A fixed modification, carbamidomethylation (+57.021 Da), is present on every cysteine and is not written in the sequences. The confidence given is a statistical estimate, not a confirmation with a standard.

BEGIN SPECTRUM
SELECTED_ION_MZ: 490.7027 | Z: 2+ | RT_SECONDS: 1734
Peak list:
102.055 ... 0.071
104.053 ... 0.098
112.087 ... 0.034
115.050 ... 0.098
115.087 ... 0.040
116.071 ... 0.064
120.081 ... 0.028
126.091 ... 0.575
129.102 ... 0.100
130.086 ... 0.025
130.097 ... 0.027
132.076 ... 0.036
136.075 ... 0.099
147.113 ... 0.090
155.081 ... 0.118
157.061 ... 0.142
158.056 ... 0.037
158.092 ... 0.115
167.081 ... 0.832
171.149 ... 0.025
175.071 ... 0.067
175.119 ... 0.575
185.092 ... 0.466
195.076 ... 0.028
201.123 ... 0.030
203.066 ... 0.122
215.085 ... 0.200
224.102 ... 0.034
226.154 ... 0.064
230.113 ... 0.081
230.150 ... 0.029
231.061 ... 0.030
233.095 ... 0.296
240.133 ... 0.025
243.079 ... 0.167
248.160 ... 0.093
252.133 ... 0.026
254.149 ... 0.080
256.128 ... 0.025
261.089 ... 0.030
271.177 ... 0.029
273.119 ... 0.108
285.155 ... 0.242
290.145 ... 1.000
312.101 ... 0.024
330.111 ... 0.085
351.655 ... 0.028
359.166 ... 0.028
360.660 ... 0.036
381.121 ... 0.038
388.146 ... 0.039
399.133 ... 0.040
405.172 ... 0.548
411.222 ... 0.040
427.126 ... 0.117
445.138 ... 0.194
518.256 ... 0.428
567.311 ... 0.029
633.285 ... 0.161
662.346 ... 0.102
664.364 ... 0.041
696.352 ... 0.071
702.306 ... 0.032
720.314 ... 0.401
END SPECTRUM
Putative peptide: EMSDLN(deam)DR (very high)
PTMs: deamidation on N6
Theoretical neutral mass: 979.3917 Da
Precursor mass error: -0.8 ppm
Intensity explained: 52%
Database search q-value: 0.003
Peak assignments: 102.055 a1, 104.053 immonium M, 112.087 immonium R-17, 158.092 y1-17, 175.071 internal SD-28, 175.119 y1, 203.066 internal SD, 231.061 internal N(deam)D, 233.095 a2, 243.079 b2-18, 261.089 b2, 273.119 y2-17, 290.145 y2, 330.111 b3-18, 351.655 y6-18(2+), 360.660 y6(2+), 388.146 y3-17, 405.172 y3, 445.138 b4-18, 518.256 y4, 633.285 y5, 702.306 y6-18, 720.314 y6

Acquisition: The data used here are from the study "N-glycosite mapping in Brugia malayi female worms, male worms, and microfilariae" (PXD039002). Material from Brugia malayi was analysed. Experimental condition: material: whole worms; time: adult female; treatment: PNGase F deglycosylation in 18O water; extract: total tryptic peptides (no enrichment). The peptides come from proteins digested with trypsin. Instrument: Q Exactive; fragmentation: HCD.